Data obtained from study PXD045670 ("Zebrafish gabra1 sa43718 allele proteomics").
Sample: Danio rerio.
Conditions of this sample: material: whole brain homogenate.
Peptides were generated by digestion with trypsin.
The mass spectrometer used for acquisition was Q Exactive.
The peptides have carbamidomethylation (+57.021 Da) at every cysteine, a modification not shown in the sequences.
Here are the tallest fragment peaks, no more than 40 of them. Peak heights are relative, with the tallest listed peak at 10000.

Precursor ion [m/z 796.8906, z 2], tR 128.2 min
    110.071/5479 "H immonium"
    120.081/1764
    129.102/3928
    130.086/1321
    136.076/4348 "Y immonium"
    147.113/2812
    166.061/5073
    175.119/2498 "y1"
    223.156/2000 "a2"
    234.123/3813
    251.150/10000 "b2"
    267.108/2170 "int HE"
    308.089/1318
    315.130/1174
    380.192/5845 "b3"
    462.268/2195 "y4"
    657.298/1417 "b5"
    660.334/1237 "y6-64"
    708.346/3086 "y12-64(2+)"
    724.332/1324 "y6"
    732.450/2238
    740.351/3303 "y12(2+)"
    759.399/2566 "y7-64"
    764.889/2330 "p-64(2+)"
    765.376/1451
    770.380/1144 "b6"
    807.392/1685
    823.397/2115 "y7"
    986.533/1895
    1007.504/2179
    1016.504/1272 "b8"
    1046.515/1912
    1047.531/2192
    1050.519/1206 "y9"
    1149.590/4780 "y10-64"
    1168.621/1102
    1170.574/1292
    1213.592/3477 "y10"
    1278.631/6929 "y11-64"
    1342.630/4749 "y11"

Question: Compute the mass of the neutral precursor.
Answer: The calculation (m/z − 1.00728) × 2 returns 1591.767 Da.

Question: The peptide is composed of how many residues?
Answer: 13 residues.

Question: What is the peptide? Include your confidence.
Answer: IHEYNIVM(+15.99)DTVSR (99%)